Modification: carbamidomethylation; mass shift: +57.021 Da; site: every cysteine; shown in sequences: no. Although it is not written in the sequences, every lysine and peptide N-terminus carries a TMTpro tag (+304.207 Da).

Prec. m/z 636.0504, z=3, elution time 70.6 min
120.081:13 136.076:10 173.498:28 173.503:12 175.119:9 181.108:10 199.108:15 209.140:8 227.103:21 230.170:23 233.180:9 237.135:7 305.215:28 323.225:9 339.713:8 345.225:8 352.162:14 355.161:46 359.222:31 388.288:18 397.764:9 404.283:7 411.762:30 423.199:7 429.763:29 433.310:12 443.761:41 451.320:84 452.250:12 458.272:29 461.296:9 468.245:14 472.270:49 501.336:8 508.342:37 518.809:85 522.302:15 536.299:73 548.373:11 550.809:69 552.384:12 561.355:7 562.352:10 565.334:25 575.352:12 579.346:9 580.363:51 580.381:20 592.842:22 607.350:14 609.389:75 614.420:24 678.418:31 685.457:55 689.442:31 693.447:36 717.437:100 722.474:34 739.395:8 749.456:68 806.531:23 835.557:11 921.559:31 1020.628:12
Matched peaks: y1 (451.320); y2 (580.363); y3 (693.447); y4 (806.531); y5 (921.559); y6 (1020.628); y7^2 (579.346); b1 (452.250); b2 (565.334); b3 (678.418); b4 (749.456); b5^2 (443.761); b7^2 (550.809); b8^2 (607.350); y1-H2O (433.310); y2-H2O (562.352); b2-CH4SO (501.336); b3-CH4SO (614.420); b4-CH4SO (685.457); int. HVD (352.162); int. AHVD (423.199); intact tag (305.215)
Call: M[Oxidation]LLAHVDLIEK, probability 99%
Mods: oxidation on M1
Formula: C74[13C]14H150N16[15N]4O23S
Monoisotopic mass: 1905.1255 Da
Precursor mass error: +2.1 ppm
Intensity explained: 40%
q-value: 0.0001
Neutral mass: 1905.129 Da
Residues the ladder does not order: none

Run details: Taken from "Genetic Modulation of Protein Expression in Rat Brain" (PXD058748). Sample organism: Rattus norvegicus. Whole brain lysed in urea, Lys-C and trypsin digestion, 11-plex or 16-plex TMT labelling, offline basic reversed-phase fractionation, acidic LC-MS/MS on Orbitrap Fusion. Sample details: material: whole brain. Digest: trypsin. Measured on Orbitrap Fusion (HCD).